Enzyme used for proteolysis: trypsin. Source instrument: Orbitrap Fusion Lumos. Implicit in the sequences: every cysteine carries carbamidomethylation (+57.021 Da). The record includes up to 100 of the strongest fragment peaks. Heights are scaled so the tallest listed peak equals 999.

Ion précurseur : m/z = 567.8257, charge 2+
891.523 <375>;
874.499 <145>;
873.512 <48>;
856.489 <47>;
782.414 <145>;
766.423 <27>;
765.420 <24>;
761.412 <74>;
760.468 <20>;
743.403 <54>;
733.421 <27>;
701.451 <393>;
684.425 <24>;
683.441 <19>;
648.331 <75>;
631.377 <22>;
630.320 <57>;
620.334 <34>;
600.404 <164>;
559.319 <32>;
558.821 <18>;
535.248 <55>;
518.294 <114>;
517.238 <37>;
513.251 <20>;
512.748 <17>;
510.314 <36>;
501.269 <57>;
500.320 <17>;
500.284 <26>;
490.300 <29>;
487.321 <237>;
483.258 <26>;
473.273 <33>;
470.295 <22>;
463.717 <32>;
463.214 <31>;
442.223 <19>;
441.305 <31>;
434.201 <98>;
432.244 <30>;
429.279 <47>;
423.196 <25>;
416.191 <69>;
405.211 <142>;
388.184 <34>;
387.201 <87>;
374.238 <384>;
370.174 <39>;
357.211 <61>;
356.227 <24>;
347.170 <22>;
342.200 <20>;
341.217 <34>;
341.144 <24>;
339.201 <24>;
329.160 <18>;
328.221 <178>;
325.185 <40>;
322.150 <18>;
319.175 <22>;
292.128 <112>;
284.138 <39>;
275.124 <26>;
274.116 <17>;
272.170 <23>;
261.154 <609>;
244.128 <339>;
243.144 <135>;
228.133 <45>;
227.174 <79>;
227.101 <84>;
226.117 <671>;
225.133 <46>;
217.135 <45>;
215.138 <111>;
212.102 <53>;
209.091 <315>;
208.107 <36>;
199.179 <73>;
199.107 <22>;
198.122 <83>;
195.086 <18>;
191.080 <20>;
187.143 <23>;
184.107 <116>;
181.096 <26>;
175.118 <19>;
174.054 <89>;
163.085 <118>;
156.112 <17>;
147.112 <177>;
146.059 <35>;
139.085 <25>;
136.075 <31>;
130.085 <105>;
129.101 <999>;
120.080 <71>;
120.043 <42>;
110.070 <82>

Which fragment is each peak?
129.101 y1-H2O
226.117 b2-H2O
261.154 y2
701.451 y6
374.238 y3
891.523 y7
244.128 b2
487.321 y4
328.221 int. TII
147.112 y1
600.404 y5
874.499 b7
405.211 int. W[+3.9949]TI
243.144 y2-H2O
518.294 int. W[+3.9949]TII
292.128 int. W[+3.9949]T
215.138 int. TI
130.085 y1-NH3
434.201 b3
387.201 int. W[+3.9949]TI-H2O
227.101 b2-NH3
227.174 int. II
648.331 b5
761.412 b6
199.179 int. II-CO
416.191 b3-H2O
357.211 y3-NH3
630.320 b5-H2O
535.248 b4
743.403 b6-H2O
873.512 y7-H2O
856.489 b7-H2O
228.133 int. IN
517.238 b4-H2O
510.314 y8++
341.217 int. IIN
620.334 a5
441.305 int. TIII
733.421 a6
356.227 y3-H2O
684.425 y6-NH3
187.143 int. TI-CO
470.295 y4-NH3
319.175 int. KW[+3.9949]
683.441 y6-H2O
558.821 precursor-H2O++
274.116 int. W[+3.9949]T-H2O

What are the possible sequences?
DKW[+3.9949]TIIINK
P(correct): 90%

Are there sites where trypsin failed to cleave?
1 missed, following K2.